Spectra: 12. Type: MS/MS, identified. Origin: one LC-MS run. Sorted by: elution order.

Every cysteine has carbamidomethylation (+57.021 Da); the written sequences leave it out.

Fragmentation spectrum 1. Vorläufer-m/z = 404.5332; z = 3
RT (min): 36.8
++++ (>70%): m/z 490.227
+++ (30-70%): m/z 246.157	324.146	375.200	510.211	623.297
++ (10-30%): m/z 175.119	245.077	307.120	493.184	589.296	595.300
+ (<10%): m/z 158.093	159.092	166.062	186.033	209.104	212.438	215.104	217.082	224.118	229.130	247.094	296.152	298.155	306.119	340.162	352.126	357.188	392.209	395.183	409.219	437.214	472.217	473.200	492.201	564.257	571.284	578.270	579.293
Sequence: WHADIVDEAR
Estimated confidence: 99%
Monoisotopic mass: 1210.5731 Da; Mass error: +3.9 ppm; Matched intensity: 87%; Source protein: 6,7-dimethyl-8-ribityllumazine synthase 2 (ribH2, P61711); Protein positions: 20-29; Species: Brucella abortus; Observed mass: 1210.578 Da; Order taken from the database: W1-H2
Annotation: 175.119 [y1+] | 246.157 [y2+] | 375.200 [y3+] | 490.227 [y4+] | 589.296 [y5+] | 324.146 [b2+] | 395.183 [b3+] | 510.211 [b4+] | 623.297 [b5+] | 158.093 [y1-NH3+] | 229.130 [y2-NH3+] | 357.188 [y3-H2O+] | 472.217 [y4-H2O+] | 473.200 [y4-NH3+] | 571.284 [y5-H2O+] | 492.201 [b4-H2O+] | 296.152 [a2+] | 595.300 [a5+] | 209.104 [internal HA] | 215.104 [internal VD] | 217.082 [internal DE-CO] | 245.077 [internal DE] | 437.214 [internal HADI] | 159.092 [W immonium]

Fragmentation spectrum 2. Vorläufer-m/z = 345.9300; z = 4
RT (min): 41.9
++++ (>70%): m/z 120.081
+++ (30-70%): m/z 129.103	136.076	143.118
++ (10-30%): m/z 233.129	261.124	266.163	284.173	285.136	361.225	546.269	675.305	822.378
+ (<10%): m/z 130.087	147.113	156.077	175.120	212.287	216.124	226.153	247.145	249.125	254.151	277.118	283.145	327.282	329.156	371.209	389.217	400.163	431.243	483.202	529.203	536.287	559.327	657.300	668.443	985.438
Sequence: GLKPYFEDFHK
Estimated confidence: 99%
Monoisotopic mass: 1379.6874 Da; Mass error: +2.5 ppm; Matched intensity: 88%; Source protein: ClpA, ATP-dependent Clp protease, ATP-binding subunit ClpA (clpA, Q57CX0); Protein positions: 372-382; Species: Brucella abortus; Observed mass: 1379.691 Da; Order taken from the database: G1-P4
Annotation: 147.113 [y1+] | 284.173 [y2+] | 431.243 [y3+] | 216.124 [y3++] | 546.269 [y4+] | 675.305 [y5+] | 822.378 [y6+] | 985.438 [y7+] | 329.156 [y7+++] | 559.327 [b5+] | 129.103 [y1-H2O+] | 130.087 [y1-NH3+] | 266.163 [y2-H2O+] | 657.300 [y5-H2O+] | 143.118 [a2+] | 233.129 [internal PY-CO] | 249.125 [internal FE-CO] | 261.124 [internal PY] | 277.118 [internal FE] | 285.136 [internal FH] | 389.217 [internal KPY] | 400.163 [internal DFH] | 529.203 [internal EDFH] | 536.287 [internal KPYF] | 120.081 [F immonium] | 136.076 [Y immonium]

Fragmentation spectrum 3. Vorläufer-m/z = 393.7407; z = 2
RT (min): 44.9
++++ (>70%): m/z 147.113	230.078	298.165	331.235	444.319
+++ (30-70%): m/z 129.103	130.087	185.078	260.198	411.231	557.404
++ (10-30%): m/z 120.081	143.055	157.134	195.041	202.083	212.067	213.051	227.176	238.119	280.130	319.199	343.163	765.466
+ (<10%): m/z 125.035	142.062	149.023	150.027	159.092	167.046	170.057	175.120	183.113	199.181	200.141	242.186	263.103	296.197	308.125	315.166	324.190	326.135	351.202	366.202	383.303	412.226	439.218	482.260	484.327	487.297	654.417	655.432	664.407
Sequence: DNLLALK
Estimated confidence: 99%
Monoisotopic mass: 785.4647 Da; Mass error: +2.7 ppm; Matched intensity: 61%; Source protein: Hypothetical conserved protein (BruAb2_0394, Q578W1); Protein positions: 86-92; Species: Brucella abortus; Observed mass: 785.467 Da; Order taken from the database: D1-N2
Annotation: 147.113 [y1+] | 260.198 [y2+] | 331.235 [y3+] | 444.319 [y4+] | 557.404 [y5+] | 230.078 [b2+] | 343.163 [b3+] | 129.103 [y1-H2O+] | 130.087 [y1-NH3+] | 242.186 [y2-H2O+] | 654.417 [y6-NH3+] | 212.067 [b2-H2O+] | 213.051 [b2-NH3+] | 326.135 [b3-NH3+] | 439.218 [b4-NH3+] | 202.083 [a2+] | 315.166 [a3+] | 199.181 [internal LL-CO] | 227.176 [internal LL]

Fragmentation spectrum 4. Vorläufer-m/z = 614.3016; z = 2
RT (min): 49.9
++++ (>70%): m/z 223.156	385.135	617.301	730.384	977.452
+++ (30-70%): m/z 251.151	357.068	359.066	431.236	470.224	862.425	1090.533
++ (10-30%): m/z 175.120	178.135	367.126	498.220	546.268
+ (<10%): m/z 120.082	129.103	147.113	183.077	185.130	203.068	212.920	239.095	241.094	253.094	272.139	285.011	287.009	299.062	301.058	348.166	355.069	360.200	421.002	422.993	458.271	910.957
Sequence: [Gln->pyro-Glu]-QASDIIADAANR
Estimated confidence: 99%
Monoisotopic mass: 1226.5891 Da; Mass error: -0.4 ppm; Matched intensity: 50%; Source protein: Small ribosomal subunit protein uS2 (rpsB, Q57CX7); Protein positions: 77-88; Species: Brucella abortus; Observed mass: 1226.589 Da; Order taken from the database: Q1-A2, S3-D4, A10-N11
Annotation: 175.120 [y1+] | 360.200 [y3+] | 431.236 [y4+] | 546.268 [y5+] | 617.301 [y6+] | 730.384 [y7+] | 183.077 [b2+] | 385.135 [b4+] | 498.220 [b5+] | 272.139 [y2-NH3+] | 367.126 [b4-H2O+] | 470.224 [a5+] | 185.130 [internal IA] | 203.068 [internal SD]

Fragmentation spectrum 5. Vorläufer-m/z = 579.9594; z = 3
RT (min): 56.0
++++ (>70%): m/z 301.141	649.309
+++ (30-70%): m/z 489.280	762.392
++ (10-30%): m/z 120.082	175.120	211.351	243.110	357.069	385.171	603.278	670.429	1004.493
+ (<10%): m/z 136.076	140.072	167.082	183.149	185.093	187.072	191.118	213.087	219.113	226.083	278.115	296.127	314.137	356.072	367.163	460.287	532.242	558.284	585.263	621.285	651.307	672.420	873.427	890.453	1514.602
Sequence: ETTAFAINQLCGSGLR
Estimated confidence: 90%
Monoisotopic mass: 1736.8516 Da; Mass error: +2.8 ppm; Matched intensity: 57%; Source protein: Beta-ketothiolase (phbA-1, Q57BB0); Protein positions: 81-96; Species: Brucella abortus; Observed mass: 1736.856 Da; Order taken from the database: E1-A6, G12-L15
Annotation: 175.120 [y1+] | 489.280 [y5+] | 649.309 [y6+] | 762.392 [y7+] | 890.453 [y8+] | 1004.493 [y9+] | 621.285 [b6+] | 873.427 [y8-NH3+] | 213.087 [b2-H2O+] | 314.137 [b3-H2O+] | 385.171 [b4-H2O+] | 532.242 [b5-H2O+] | 603.278 [b6-H2O+] | 191.118 [internal AF-CO] | 219.113 [internal AF] | 243.110 [internal NQ] | 120.082 [F immonium]

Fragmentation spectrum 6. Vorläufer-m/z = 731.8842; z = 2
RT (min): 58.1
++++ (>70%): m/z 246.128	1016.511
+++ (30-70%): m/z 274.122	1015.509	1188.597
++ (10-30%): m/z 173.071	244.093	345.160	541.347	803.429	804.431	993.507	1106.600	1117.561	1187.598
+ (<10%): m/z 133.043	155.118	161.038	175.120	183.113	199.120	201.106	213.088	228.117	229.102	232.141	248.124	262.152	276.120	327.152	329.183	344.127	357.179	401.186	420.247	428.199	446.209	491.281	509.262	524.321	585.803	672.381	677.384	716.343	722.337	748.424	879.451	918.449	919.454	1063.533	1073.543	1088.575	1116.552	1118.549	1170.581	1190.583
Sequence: DGAIINMASVASSVK
Estimated confidence: 90%
Monoisotopic mass: 1461.7497 Da; Mass error: +2.8 ppm; Matched intensity: 12%; Source protein: Oxidoreductase, short chain dehydrogenase/reductase family (BruAb1_0238, Q57FD9); Protein positions: 126-140; Species: Brucella abortus; Observed mass: 1461.754 Da; Order taken from the database: D1-A3, S9-V10, S12-K15
Annotation: 420.247 [y4+] | 491.281 [y5+] | 677.384 [y7+] | 748.424 [y8+] | 879.451 [y9+] | 993.507 [y10+] | 1106.600 [y11+] | 244.093 [b3+] | 357.179 [b4+] | 1088.575 [y11-H2O+] | 329.183 [a4+]
Probable co-eluting peptide: CIATPDMMPLVGR (2+), giving 175.120 [y1+] | 232.141 [y2+] | 274.122 [b2+] | 345.160 [b3+] | 446.209 [b4+] | 541.347 [y5+] | 803.429 [y7+] | 1015.509 [y9+] | 1116.552 [y10+] | 1187.598 [y11+]

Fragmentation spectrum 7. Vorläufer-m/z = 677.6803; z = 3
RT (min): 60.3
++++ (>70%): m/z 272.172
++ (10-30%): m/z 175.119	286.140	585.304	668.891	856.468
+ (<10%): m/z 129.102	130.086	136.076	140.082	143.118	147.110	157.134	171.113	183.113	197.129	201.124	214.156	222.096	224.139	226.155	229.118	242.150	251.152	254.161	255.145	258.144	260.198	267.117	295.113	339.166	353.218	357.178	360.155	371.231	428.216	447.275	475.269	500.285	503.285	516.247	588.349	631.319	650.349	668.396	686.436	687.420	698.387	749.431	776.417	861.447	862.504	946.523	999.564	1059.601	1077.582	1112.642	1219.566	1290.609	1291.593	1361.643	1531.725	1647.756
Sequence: IDGLAAGADDYLPKPFDPR
Estimated confidence: 90%
Monoisotopic mass: 2030.0109 Da; Mass error: +4.0 ppm; Matched intensity: 57%; Source protein: Flagellar transcriptional regulator FtcR (BruAb1_1512, Q57BZ4); Protein positions: 106-124; Species: Brucella abortus; Observed mass: 2030.019 Da; Order taken from the database: I1-D2, L4-L12, P13-K14, P15-D17
Annotation: 175.119 [y1+] | 272.172 [y2+] | 631.319 [y5+] | 856.468 [y7+] | 229.118 [b2+] | 286.140 [b3+] | 254.161 [y2-H2O+] | 255.145 [y2-NH3+] | 201.124 [a2+] | 258.144 [a3+] | 143.118 [internal GL-CO] | 171.113 [internal GL] | 226.155 [internal PK] | 357.178 [internal DGLA] | 360.155 [internal PFD] | 585.304 [internal PKPFD] | 136.076 [Y immonium]
Probable co-eluting peptide: QLLHLVFGGELK (2+), giving 242.150 [b2+] | 260.198 [y2+] | 503.285 [y5+] | 650.349 [y6+] | 862.504 [y8+] | 999.564 [y9+] | 1112.642 [y10+]

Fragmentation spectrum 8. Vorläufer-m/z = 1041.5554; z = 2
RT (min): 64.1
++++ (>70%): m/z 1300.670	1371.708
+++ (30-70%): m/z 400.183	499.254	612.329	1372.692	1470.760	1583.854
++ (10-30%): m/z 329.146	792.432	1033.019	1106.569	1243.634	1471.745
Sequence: NVDAVLVAGHETEVLNFVR
Estimated confidence: 90%
Monoisotopic mass: 2081.0906 Da; Mass error: +2.7 ppm; Matched intensity: 88%; Source protein: Leu/Ile/Val-binding protein homolog 5 (BruAb2_1129, Q576D4); Protein positions: 229-247; Species: Brucella abortus; Observed mass: 2081.096 Da; Order taken from the database: N1-D3, E11-R19
Annotation: 1106.569 [y9+] | 1243.634 [y10+] | 1300.670 [y11+] | 1371.708 [y12+] | 1470.760 [y13+] | 1583.854 [y14+] | 792.432 [y14++] | 329.146 [b3+] | 400.183 [b4+] | 499.254 [b5+] | 612.329 [b6+] | 1033.019 [precursor-NH3++]

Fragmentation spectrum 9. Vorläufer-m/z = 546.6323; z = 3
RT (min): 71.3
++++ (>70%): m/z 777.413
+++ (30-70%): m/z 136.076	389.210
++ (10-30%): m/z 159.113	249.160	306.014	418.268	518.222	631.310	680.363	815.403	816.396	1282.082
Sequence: SVYEGLLVPFDTGLK
Estimated confidence: 90%
Monoisotopic mass: 1636.8712 Da; Mass error: +2.3 ppm; Matched intensity: 75%; Source protein: enoyl-CoA hydratase (fadB, Q578S1); Protein positions: 268-282; Species: Brucella abortus; Observed mass: 1636.875 Da; Order taken from the database: S1-V8, F10-D11, G13-K15
Annotation: 159.113 [y3++] | 418.268 [y4+] | 680.363 [y6+] | 777.413 [y7+] | 389.210 [y7++] | 518.222 [b5-H2O+] | 631.310 [b6-H2O+] | 136.076 [Y immonium]

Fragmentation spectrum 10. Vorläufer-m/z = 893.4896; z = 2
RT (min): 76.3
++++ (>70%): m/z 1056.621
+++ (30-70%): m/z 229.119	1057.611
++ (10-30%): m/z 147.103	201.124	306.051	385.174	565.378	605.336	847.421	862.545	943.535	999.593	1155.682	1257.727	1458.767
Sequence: LDVSDTVGPVVVLVMDK
Estimated confidence: 90%
Monoisotopic mass: 1784.9594 Da; Mass error: +2.9 ppm; Matched intensity: 53%; Source protein: Histidine--tRNA ligase (hisS, Q579Q8); Protein positions: 371-387; Species: Brucella abortus; Observed mass: 1784.965 Da; Order taken from the database: L1-D2, V3-T6, P9-V12, L13-K17
Annotation: 605.336 [y5+] | 999.593 [y9+] | 1056.621 [y10+] | 1155.682 [y11+] | 229.119 [b2+] | 201.124 [a2+]

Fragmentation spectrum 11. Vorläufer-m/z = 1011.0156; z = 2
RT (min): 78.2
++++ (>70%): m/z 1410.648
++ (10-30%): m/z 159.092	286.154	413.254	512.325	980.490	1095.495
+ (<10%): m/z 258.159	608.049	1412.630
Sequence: ILWVVPSMDGLFTGGASDR
Estimated confidence: 90%
Monoisotopic mass: 2020.0088 Da; Mass error: +3.9 ppm; Matched intensity: 91%; Source protein: DNA replication and repair protein RecF (recF, Q57G08); Protein positions: 130-148; Species: Brucella abortus; Observed mass: 2020.017 Da; Order taken from the database: I1-W3, P6-M8, G10-R19
Annotation: 980.490 [y10+] | 1095.495 [y11+] | 1410.648 [y14+] | 413.254 [b3+] | 512.325 [b4+] | 258.159 [internal WV-CO] | 286.154 [internal WV] | 159.092 [W immonium]

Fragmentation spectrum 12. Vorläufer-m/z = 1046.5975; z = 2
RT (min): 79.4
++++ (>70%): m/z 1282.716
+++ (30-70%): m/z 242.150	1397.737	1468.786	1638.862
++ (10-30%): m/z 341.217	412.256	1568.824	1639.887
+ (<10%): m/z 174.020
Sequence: GALVIAVADPLALTIMEAPAR
Estimated confidence: 90%
Monoisotopic mass: 2091.1762 Da; Mass error: +2.0 ppm; Matched intensity: 87%; Source protein: Glycine dehydrogenase (decarboxylating) (gcvP, P62920); Protein positions: 228-248; Species: Brucella abortus; Observed mass: 2091.180 Da; Order taken from the database: G1-L3, A6-V7, P10-R21
Annotation: 1282.716 [y12+] | 1397.737 [y13+] | 1468.786 [y14+] | 1638.862 [y16+] | 242.150 [b3+] | 341.217 [b4+]

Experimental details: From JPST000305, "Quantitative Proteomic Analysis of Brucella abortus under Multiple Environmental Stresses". This one is from Brucella abortus. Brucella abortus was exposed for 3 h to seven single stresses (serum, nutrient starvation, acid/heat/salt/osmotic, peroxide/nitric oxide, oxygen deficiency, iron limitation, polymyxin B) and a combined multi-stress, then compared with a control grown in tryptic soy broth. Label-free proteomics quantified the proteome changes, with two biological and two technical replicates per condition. Recorded for this sample: strain: 104-M; material: cells. Digest: trypsin. Measured on Q Exactive.